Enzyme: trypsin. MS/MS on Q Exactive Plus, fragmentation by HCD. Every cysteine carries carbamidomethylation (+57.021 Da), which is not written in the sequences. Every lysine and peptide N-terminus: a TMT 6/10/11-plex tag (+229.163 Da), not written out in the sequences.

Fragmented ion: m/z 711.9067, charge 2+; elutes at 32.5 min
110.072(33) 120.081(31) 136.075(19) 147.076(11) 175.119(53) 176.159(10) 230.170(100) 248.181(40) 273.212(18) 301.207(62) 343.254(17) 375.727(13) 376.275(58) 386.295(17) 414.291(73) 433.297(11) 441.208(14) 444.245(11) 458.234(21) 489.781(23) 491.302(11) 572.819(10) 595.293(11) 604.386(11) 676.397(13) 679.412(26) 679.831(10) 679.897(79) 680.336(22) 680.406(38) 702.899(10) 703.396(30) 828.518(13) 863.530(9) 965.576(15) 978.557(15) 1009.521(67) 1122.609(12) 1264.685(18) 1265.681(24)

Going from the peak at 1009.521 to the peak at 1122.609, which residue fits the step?
Gap of 113.088 observed, consistent with residue mass 113.084 for leucine or isoleucine (L/I).

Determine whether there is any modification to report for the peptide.
No.

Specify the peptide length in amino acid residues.
Number of residues: 11.

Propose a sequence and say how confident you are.
- ALPFAVHPGER: confident, 99%

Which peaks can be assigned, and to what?
* 175.119 = y1 +R
* 458.234 = y4 +PGE
* 595.293 = y5 +H
* 1009.521 = y9
* 1122.609 = y10 +L
* 301.207 = b1 +A
* 414.291 = b2 +L
* 828.518 = b6
* 965.576 = b7 +H
* 441.208 = y4-NH3
* 273.212 = a1
* 386.295 = a2
* 702.899 = parent-H2O++
* 703.396 = parent-NH3++
* 110.072 = imm H
* 120.081 = imm F
* 230.170 = tag ion

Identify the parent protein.
Uncharacterized protein (DQK91_12710, A0A6P1ZFS1), residues 43 to 53.

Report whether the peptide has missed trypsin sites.
Count: 0.

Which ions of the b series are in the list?
b1, b2, b6 and b7.